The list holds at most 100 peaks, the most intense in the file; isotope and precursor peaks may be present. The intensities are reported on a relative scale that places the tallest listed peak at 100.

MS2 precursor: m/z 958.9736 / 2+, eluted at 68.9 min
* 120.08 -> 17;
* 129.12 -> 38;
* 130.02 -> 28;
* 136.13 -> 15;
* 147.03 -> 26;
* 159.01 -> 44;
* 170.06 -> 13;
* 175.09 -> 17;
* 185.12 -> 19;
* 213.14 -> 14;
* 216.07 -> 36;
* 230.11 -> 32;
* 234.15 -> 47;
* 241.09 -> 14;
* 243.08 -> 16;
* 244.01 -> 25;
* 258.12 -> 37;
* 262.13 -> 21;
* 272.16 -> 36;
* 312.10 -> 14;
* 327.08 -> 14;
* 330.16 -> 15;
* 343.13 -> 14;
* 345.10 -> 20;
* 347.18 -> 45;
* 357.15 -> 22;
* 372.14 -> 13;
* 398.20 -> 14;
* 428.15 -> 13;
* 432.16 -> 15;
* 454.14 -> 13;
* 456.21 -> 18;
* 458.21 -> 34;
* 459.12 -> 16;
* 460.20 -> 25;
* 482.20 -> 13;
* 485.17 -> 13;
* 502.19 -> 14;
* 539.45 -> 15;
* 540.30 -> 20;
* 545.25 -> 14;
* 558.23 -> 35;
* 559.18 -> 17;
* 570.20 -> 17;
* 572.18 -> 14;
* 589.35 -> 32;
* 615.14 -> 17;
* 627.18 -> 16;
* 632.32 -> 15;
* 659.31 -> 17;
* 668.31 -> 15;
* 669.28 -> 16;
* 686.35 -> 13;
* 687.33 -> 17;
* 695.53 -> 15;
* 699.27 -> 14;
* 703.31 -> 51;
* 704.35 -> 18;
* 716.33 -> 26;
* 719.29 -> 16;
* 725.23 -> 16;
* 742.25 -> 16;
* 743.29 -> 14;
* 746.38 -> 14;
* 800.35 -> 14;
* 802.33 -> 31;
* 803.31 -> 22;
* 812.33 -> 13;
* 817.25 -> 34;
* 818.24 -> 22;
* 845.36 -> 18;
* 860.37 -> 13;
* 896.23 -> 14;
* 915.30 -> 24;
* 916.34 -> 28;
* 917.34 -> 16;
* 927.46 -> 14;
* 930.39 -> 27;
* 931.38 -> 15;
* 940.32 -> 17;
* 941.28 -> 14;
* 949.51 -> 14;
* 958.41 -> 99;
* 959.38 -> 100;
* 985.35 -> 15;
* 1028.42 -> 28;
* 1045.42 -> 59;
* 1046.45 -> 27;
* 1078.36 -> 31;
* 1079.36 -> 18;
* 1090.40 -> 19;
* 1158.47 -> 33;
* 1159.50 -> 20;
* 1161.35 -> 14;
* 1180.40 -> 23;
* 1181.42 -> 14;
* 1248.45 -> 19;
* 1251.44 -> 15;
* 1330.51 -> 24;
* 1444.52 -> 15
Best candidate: WASQNGDIDQVNEILSK
Reliability: 0.99
PTMs: none
Formula: C82H129N23O30
Theoretical neutral mass: 1915.9276 Da
Error: +2.6 ppm
Source protein: Myotrophin (A0A913X622)
Location: 12-28
Measured neutral mass: 1915.933 Da
Residues the ladder does not order: W1-A2, G6-D7
Peaks accounted for:
129.12  y1-H2O+
147.03  y1+
230.11  a2+
234.15  y2+
258.12  b2+
327.08  b3-H2O+
330.16  y3-NH3+
345.10  b3+
347.18  y3+
460.20  y4+
570.20  b5-NH3+
572.18  y5-NH3+
589.35  y5+
627.18  b6-NH3+
686.35  y6-NH3+
703.31  y6+
704.35  y6+ M+1
742.25  b7-NH3+
802.33  y7+
930.39  y8+
931.38  y8+ M+1
1045.42  y9+
1046.45  y9+ M+1
1158.47  y10+
1159.50  y10+ M+1
1330.51  y12+
1444.52  y13+

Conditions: The sample originates from Exaiptasia diaphana. The study asks how the identity of the dinoflagellate symbiont (native Breviolum minutum versus non-native Symbiodinium microadriaticum or Durusdinium trenchii) shapes the host proteome and metabolome response of the anemone Aiptasia to heat stress. Inoculated anemones were kept at control temperature or ramped to 32 °C, with 5 replicate jars per symbiont and temperature, and the host fraction was analysed. Recorded for this sample: material: host tissue fraction (symbionts removed). Digestion protease: trypsin. The instrument was Orbitrap Fusion Lumos, and the fragmentation method was HCD. Low-resolution MS/MS; allow 0.5 m/z on fragment masses.